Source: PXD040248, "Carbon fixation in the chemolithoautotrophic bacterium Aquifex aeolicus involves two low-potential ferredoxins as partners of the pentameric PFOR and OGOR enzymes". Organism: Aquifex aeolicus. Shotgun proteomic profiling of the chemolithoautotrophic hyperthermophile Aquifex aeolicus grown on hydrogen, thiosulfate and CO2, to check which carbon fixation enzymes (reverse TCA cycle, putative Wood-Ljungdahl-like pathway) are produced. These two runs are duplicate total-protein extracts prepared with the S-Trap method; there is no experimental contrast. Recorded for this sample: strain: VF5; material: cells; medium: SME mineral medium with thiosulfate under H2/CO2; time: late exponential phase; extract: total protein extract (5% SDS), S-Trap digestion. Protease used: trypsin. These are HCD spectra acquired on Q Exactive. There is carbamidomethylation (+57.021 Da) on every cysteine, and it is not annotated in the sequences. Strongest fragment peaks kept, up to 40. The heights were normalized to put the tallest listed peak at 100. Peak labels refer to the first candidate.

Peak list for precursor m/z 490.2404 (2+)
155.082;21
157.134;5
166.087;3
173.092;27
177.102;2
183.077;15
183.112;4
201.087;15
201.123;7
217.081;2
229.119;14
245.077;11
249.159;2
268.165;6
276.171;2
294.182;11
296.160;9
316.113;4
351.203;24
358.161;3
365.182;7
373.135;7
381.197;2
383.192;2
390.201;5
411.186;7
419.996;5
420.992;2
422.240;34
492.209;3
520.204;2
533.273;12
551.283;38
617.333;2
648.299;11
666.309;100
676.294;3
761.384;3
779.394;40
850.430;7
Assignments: 294.182 is y_2 +FK, 351.203 is y_3 +G, 422.240 is y_4 +A, 551.283 is y_5 +E, 666.309 is y_6 +D, 779.394 is y_7 +L, 390.201 is y_7++, 850.430 is y_8 +A, 201.087 is b_2 +EA, 276.171 is y_2-H2O, 533.273 is y_5-H2O, 648.299 is y_6-H2O, 761.384 is y_7-H2O, 381.197 is y_7-H2O++, 183.077 is b_2-H2O, 296.160 is b_3-H2O, 411.186 is b_4-H2O, 173.092 is a_2, 201.123 is int(LD-CO), 217.081 is int(DE-CO), 229.119 is int(LD), 245.077 is int(DE), 316.113 is int(DEA), 358.161 is int(LDE), 373.135 is int(DEAG)
Top hit: EALDEAGFK 99%
Elemental formula: C43H66N10O16
Calculated mass: 978.4658 Da
Error: +0.4 ppm
Bonds covered: 7 of 8
Residues whose order the peaks leave open: F8-K9